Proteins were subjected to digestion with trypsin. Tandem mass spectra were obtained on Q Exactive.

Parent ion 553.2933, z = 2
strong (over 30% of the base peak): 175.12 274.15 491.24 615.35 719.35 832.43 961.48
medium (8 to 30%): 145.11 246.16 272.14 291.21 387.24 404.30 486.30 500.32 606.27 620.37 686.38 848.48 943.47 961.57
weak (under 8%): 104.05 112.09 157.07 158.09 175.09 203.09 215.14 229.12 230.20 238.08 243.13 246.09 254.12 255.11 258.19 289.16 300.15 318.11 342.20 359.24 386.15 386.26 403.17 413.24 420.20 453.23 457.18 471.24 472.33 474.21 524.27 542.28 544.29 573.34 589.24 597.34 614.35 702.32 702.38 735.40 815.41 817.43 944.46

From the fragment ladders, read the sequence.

The precursor has m/z 553.2933 and charge 2+, which gives a neutral mass of 1104.572 Da.

With water plus a proton (19.018) as the starting point, the y ladder from the C-terminus reads:
y1 175.12: +156.10 = R
y2 289.16: +114.04 = N
y3 420.20: +131.04 = M
y4 491.24: +71.04 = A
y5 606.27: +115.03 = D
y6 719.35: +113.08 = L/I
y7 832.43: +113.08 = L/I
Last y ion to MH+: 273.15 = E with the terminal +144.10

b ladder from the N-terminus, baseline proton = 1.007:
b1 274.15: +273.14 = E with the terminal +144.10
b2 387.24: +113.09 = L/I
b3 500.32: +113.08 = L/I
b4 615.35: +115.03 = D
b5 686.38: +71.03 = A
b6 817.43: +131.05 = M
Gap between the last b ion and the whole peptide (MH+, less water): 270.14 = a gap (could be N + R, in either order)

The peptide assignment is (+144.10)-EILDAMNR, for which the calculated mass is 1104.572 Da. The mass differences alone cannot distinguish L from I.

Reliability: 99%
Fragment assignments: [(175.12, "y1"), (289.16, "y2"), (420.20, "y3"), (491.24, "y4"), (606.27, "y5"), (719.35, "y6"), (832.43, "y7"), (274.15, "b1"), (387.24, "b2"), (500.32, "b3"), (615.35, "b4"), (686.38, "b5"), (817.43, "b6"), (158.09, "y1-NH3"), (272.14, "y2-NH3"), (403.17, "y3-NH3"), (474.21, "y4-NH3"), (589.24, "y5-NH3"), (702.32, "y6-NH3"), (815.41, "y7-NH3"), (597.34, "b4-H2O"), (246.16, "a1"), (359.24, "a2"), (472.33, "a3"), (544.29, "prec-H2O(2+)"), (175.09, "internal-AM-CO"), (203.09, "internal-AM"), (229.12, "internal-LD"), (246.09, "internal-MN"), (300.15, "internal-LDA"), (318.11, "internal-DAM"), (342.20, "internal-ILD"), (413.24, "internal-ILDA"), (104.05, "immonium M"), (112.09, "immonium R-NH3"), (145.11, "whole tag")]